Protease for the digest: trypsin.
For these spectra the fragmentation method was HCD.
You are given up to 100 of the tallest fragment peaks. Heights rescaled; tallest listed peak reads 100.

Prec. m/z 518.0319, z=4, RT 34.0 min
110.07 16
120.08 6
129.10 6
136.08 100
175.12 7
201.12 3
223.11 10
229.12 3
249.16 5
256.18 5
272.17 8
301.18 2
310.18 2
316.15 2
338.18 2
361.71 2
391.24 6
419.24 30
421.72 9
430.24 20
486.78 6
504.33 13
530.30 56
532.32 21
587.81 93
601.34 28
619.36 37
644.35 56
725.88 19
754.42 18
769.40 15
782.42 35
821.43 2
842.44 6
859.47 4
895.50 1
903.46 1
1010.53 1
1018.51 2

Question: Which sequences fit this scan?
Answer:
* RVYISYLDSIHFFRPR (0.99)

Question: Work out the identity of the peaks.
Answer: [(136.08, "imm(Y)"), (587.81, "y9++"), (530.30, "y8++"), (644.35, "y10++"), (619.36, "b5"), (782.42, "b6"), (419.24, "b3"), (601.34, "b5-H2O"), (532.32, "b4"), (430.24, "y6++"), (725.88, "y11++"), (754.42, "a6"), (110.07, "imm(H)"), (769.40, "y12++"), (504.33, "a4"), (421.72, "y6-NH3++"), (272.17, "y2"), (175.12, "y1"), (391.24, "a3"), (120.08, "b2-NH3++"), (486.78, "y7++"), (842.44, "y6-NH3"), (256.18, "b2"), (859.47, "y6"), (201.12, "internal-IS"), (229.12, "internal-LD"), (301.18, "b5-H2O++"), (316.15, "internal-LDS"), (361.71, "y5++"), (338.18, "internal-SIH"), (310.18, "b5++"), (895.50, "b7"), (1010.53, "b8")]